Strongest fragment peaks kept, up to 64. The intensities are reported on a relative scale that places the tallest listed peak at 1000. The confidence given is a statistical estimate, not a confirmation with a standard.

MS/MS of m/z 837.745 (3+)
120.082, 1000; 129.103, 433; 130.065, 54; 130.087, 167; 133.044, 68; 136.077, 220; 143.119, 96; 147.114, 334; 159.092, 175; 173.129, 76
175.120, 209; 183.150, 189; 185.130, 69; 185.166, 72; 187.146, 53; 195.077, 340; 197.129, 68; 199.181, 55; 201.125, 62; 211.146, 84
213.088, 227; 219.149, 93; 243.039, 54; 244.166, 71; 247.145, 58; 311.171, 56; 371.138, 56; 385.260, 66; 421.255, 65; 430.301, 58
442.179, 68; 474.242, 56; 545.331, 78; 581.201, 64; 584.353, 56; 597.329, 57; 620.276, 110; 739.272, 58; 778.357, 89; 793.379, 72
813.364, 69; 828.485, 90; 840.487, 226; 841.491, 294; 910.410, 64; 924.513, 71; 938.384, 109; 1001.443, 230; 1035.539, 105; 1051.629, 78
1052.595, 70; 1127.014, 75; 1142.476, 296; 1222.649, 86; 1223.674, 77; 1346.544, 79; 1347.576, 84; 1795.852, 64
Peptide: RNFSDTGC[Carbamidomethyl]FGFGIQEHIDLGIK - 0.90
Theoretical neutral mass: 2510.2012 Da
Explained intensity: 43%
Bonds covered: 10 of 21
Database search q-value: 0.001
Explained peaks: 120.082 (Imm-F), 129.103 (y(1)-H2O), 130.087 (y(1)-NH3), 133.044 (Imm-C(cam)), 136.077 (b(2)++), 147.114 (y(1)), 430.301 (y(4)), 545.331 (y(5)), 620.276 (b(5)), 778.357 (b(7)), 924.513 (y(8)), 938.384 (b(8)), 1035.539 (y(9)-NH3), 1142.476 (b(10)), 1346.544 (b(12))

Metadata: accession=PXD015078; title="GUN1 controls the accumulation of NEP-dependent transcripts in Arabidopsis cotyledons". The biological material was derived from Arabidopsis thaliana. Soluble protein extracts from 6-day-old seedlings grown on plates with or without the plastid translation inhibitor lincomycin were analysed by DDA proteomics to find chloroplast transit peptide fragments. Wild type and gun1 mutants were compared; the runs here are wild type (Col-0) only. Sample conditions: strain: Col-0; genotype: wild type; material: seedlings (cotyledons); treatment: none (no lincomycin); time: 6 days after sowing; extract: soluble protein fraction. Peptides were generated by digestion with trypsin. What were the spectra measured on? Q Exactive.